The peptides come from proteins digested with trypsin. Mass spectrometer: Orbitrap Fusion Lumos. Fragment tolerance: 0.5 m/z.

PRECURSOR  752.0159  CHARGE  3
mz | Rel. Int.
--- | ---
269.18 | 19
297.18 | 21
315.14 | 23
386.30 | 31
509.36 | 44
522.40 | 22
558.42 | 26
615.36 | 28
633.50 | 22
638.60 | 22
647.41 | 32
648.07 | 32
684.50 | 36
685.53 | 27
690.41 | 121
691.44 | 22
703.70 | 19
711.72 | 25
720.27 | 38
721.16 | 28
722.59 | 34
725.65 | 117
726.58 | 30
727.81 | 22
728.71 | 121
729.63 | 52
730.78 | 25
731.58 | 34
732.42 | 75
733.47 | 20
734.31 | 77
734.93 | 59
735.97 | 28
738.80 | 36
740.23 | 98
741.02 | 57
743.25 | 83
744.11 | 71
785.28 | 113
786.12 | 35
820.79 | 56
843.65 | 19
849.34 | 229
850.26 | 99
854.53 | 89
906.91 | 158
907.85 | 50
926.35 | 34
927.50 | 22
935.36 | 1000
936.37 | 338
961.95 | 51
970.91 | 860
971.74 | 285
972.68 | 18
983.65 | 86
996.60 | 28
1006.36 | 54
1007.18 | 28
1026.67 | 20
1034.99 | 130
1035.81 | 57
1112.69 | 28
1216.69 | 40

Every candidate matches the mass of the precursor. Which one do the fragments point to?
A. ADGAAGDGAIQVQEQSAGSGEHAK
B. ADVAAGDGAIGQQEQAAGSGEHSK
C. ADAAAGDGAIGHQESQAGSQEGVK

A. Matched ions (b and y): 17 for A, 5 for B and 5 for C.

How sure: 0.99
Interpreted peaks: 849.34: y17^2; 906.91: y18^2; 935.36: y19^2; 970.91: y20^2; 690.41: y22^3; 315.14: b4; 386.30: b5; 297.18: b4-H2O; 728.71: y14^2 or y23^3; 785.28: b17^2 or y15^2